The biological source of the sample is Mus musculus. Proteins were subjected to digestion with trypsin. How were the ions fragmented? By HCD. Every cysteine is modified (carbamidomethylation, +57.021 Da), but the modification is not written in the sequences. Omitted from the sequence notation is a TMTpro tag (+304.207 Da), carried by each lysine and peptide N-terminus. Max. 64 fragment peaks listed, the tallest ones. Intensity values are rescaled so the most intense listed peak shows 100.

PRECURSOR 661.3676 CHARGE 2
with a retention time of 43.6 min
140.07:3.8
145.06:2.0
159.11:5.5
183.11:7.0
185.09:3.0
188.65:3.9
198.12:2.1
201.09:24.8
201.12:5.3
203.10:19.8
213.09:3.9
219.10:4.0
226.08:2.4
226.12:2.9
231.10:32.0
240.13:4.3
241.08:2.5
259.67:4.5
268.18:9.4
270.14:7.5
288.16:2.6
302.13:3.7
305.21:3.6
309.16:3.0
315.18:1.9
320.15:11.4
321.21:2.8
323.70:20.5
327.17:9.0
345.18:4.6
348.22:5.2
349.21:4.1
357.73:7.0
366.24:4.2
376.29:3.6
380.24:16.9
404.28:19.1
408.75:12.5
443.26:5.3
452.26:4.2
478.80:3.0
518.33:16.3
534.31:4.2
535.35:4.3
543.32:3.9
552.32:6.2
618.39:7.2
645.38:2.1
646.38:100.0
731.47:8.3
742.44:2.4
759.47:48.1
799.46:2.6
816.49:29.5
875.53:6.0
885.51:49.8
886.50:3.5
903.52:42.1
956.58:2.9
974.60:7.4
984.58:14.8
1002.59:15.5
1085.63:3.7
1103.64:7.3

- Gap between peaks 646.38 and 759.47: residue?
  gap=113.09; residue=leucine or isoleucine (L/I); residue mass=113.08

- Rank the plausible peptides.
  1) VNQIGSVTEA (0.99)

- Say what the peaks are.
  145.06 internal GS
183.11 internal VT-H2O
201.09 y2-H2O
201.12 internal VT
203.10 internal TE-CO
213.09 internal TE-H2O
219.10 y2
231.10 internal TE
270.14 internal SVT-H2O
288.16 internal SVT
302.13 y3-H2O
305.21 tag ion
320.15 y3
345.18 internal GSVT
376.29 a1
404.28 b1
518.33 b2
618.39 a3
646.38 b3
731.47 a4
742.44 b4-NH3
759.47 b4
799.46 b5-NH3
816.49 b5
875.53 a6
885.51 b6-H2O
886.50 b6-NH3
903.52 b6
974.60 a7
984.58 b7-H2O
1002.59 b7
1085.63 b8-H2O
1103.64 b8

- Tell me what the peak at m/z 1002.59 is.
  m/z 1002.59 is identified as b7, representing the first 7 residues (VNQIGSV), charge 1+.

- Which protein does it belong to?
  Gamma-enolase (Eno2, P17183), residues 344 to 353.

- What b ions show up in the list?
  b1, b2, b3, b4, b5, b6, b7 and b8.